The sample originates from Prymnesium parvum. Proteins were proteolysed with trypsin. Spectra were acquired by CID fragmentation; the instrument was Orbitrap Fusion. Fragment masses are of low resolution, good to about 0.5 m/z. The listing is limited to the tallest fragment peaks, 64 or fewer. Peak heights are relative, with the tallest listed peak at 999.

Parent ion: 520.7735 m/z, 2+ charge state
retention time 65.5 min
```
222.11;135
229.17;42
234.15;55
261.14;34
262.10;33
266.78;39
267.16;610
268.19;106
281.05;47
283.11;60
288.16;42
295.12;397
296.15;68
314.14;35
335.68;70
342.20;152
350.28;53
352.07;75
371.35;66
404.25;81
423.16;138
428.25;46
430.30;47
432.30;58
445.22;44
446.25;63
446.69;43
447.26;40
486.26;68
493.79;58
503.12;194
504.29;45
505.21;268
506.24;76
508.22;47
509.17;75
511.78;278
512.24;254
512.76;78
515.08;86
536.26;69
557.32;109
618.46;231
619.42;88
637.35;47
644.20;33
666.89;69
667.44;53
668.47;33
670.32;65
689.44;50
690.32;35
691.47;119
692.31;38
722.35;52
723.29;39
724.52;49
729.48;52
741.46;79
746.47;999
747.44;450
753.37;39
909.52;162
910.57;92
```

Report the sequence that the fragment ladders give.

Charge 2+ and m/z 520.7735 put the neutral mass of the precursor at 1039.532 Da.

y series, reading in from the C-terminus, initial value water plus a proton (19.018):
y2 234.15: +215.13 = a mass that would fit K/Q + S, or N + T
y4 404.25: +170.10 = a mass that would fit A + V, or G + L/I
y5 505.21: +100.96 = T
y6 618.46: +113.25 = L/I
y7 689.44: +70.98 = A
y8 746.47: +57.03 = G
y9 909.52: +163.05 = Y
Subtract the last y ion from the whole peptide (MH+): 131.02 = M

b ladder (N-terminus first), start = proton (1.007):
b2 295.12: +294.11 = a mass that would fit F + F, or F + M(+15.99), or M + Y, or M(+15.99) + M(+15.99)
b3 352.07: +56.95 = G
b4 423.16: +71.09 = A
b5 536.26: +113.10 = L/I
b6 637.35: +101.09 = T

From these steps alone: MYGALT[170.10 Da][215.13 Da]. Any L could be I.

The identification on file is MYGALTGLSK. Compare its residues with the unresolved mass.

170.10 Da is GL, whose residues add up to 170.106.
215.13 Da is SK, whose residues add up to 215.127.
The peptide's calculated mass is 1039.537 Da.

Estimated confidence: secure, 99%
Labelled peaks: 234.15 -> y2, 267.16 -> a2, 295.12 -> b2, 352.07 -> b3, 404.25 -> y4, 423.16 -> b4, 505.21 -> y5, 506.24 -> y5 isotope, 508.22 -> a5, 511.78 -> prec-18^2, 536.26 -> b5, 618.46 -> y6, 619.42 -> y6 isotope, 637.35 -> b6, 689.44 -> y7, 729.48 -> y8-17, 746.47 -> y8, 747.44 -> y8 isotope, 909.52 -> y9, 910.57 -> y9 isotope